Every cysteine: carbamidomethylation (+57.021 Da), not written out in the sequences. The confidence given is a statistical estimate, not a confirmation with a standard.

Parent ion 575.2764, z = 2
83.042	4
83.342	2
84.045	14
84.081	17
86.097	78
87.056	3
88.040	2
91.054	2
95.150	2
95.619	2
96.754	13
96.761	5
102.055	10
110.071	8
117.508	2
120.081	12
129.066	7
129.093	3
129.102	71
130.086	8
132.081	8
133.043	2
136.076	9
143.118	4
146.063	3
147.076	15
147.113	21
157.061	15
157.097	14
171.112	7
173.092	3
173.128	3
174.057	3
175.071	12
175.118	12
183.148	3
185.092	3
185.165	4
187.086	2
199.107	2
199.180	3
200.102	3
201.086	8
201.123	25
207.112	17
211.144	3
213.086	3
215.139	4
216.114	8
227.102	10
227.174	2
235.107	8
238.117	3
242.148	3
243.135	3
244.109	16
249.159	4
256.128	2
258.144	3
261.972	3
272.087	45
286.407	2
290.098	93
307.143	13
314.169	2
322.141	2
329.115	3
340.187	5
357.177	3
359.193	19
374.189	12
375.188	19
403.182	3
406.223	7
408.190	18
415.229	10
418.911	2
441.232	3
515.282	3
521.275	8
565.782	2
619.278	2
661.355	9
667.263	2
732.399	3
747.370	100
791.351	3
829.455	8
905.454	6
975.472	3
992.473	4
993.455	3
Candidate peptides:
  SSDIPEITCK - 99%
Formula: C47H80N12O19S | Mass error: -0.1 ppm | Protein match: Methyltransferase domain-containing protein (TRIADDRAFT_56142, B3RXA7) | Position in protein: 18-27 | Measured neutral mass: 1148.538 Da
Interpreted peaks:
y1 +K 147.113
y2 +C 307.143
y3 +T 408.190
y4 +I 521.275
y6 +PE 747.370
y6 2+ 374.189
y8 +DI 975.472
b2 +SS 175.071
b3 +D 290.098
b4 +I 403.182
y1-H2O 129.102
y1-NH3 130.086
b2-H2O 157.061
b3-H2O 272.087
a2 147.076
a4 375.188
IP-CO internal 183.148
PE-CO internal 199.107
IP internal 211.144
IT internal 215.139
PE internal 227.102
EI internal 243.135
IPE internal 340.187
PEIT internal 441.232
immonium E-H2O 84.045
immonium K-NH3 84.081
immonium L/I 86.097
immonium D 88.040
immonium E 102.055
immonium C(cam) 133.043

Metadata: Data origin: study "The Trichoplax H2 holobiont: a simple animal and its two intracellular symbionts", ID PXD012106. organism=Trichoplax sp. H2. Sample conditions: material: whole animals. Digestion of the proteins employed trypsin. Acquisition details: instrument Q Exactive, fragmentation HCD.